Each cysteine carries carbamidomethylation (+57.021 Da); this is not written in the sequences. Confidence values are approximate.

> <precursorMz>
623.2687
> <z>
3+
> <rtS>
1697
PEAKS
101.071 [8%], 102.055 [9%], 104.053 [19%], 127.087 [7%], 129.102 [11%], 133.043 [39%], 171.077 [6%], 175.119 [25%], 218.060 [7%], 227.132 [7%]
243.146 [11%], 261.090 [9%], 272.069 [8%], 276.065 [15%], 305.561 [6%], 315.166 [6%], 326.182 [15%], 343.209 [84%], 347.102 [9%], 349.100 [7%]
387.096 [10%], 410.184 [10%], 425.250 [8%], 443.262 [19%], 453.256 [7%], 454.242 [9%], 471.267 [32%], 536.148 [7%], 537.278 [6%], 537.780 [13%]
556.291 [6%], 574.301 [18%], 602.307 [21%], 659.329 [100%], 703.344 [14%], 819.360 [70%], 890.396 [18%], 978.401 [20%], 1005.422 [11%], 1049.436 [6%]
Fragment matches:
175.119,y1 +R
343.209,y3 +PA
471.267,y4 +Q
602.307,y5 +M
659.329,y6 +G
819.360,y7 +C
410.184,y7^2+
890.396,y8 +A
1005.422,y9 +D
243.146,b2 +KN
443.262,b4 +TV
574.301,b5 +M
703.344,b6 +E
978.401,b8 +CD
1049.436,b9 +A
453.256,y4-H2O
454.242,y4-NH3
326.182,b3-H2O
425.250,b4-H2O
556.291,b5-H2O
218.060,internal-CG
261.090,internal-ME
276.065,internal-CD
315.166,internal-NTV
347.102,internal-CDA
349.100,internal-CGM
536.148,internal-MECD
101.071,imm Q
102.055,imm E
104.053,imm M
133.043,imm C(cam)
Assignment: KNTVMECDACGMQPAR
Reliability: 0.99
Other contenders: n/a
Modifications: only the fixed ones
Elemental formula: C72H122N24O26S4
Error: -0.1 ppm
Explained intensity: 89%
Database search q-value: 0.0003
Observed mass: 1866.784 Da
Termini: one end was not made by the enzyme
Order not fixed by the main ion series: K1-N2, T3-V4, P14-A15

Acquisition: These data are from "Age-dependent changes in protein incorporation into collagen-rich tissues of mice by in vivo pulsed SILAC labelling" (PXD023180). The biological source of the sample is Mus musculus. Male mice were fed a heavy-lysine SILAC diet for 3-week pulses at different ages (weaning to 7 weeks, with or without a 3-week light chase; 12–15 weeks; 42–45 weeks). The study measured new protein incorporation into cartilage, bone, skin and plasma to follow proteome turnover during skeletal growth and ageing. Sample conditions: treatment: pulsed SILAC heavy lysine diet. Digestion was done with trypsin. Peptides were fragmented with HCD.